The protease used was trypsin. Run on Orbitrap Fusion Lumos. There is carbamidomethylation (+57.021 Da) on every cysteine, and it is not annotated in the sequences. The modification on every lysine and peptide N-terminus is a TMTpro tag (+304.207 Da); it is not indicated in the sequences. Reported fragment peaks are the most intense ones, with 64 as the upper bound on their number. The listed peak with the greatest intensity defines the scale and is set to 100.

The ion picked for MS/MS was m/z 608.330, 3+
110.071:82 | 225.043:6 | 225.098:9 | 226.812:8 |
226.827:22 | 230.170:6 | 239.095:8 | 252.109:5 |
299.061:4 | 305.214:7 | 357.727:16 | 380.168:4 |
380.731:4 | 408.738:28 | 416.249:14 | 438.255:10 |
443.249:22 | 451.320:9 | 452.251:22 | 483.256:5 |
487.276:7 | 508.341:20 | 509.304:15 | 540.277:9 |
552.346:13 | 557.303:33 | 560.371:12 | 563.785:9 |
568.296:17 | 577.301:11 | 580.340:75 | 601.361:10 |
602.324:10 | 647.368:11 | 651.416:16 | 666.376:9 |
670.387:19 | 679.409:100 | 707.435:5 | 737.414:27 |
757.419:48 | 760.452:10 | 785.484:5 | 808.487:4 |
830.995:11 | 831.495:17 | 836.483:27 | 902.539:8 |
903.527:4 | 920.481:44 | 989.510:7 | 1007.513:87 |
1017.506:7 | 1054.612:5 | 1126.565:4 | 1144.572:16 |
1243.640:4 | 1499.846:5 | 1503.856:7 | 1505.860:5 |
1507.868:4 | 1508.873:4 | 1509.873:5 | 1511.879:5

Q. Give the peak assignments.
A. {"110.071": "immonium H", "225.098": "int HS", "305.214": "whole tag", "408.738": "b5^2", "443.249": "b6-H2O^2", "452.251": "b6^2", "483.256": "y4-NH3", "509.304": "b2", "540.277": "y5-NH3", "552.346": "a3", "557.303": "y5", "563.785": "y10-H2O^2", "568.296": "b8-H2O^2", "577.301": "b8^2", "580.340": "b3", "602.324": "parent-H2O^3", "651.416": "a4", "670.387": "y6", "679.409": "b4", "757.419": "y7", "920.481": "y8", "989.510": "y9-H2O", "1007.513": "y9", "1126.565": "y10-H2O", "1144.572": "y10", "1243.640": "y11"}

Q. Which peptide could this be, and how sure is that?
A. FGAVHSYSIGPVER
Confidence in the match: confident, 99%
Close rivals: none close

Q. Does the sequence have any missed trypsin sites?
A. It has none.

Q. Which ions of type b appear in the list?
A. b2, b3, b4, b5, b6 and b8.

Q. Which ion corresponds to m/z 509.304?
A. The ion at m/z 509.304 is b2, corresponding to the first 2 residues (FG), charge 1+.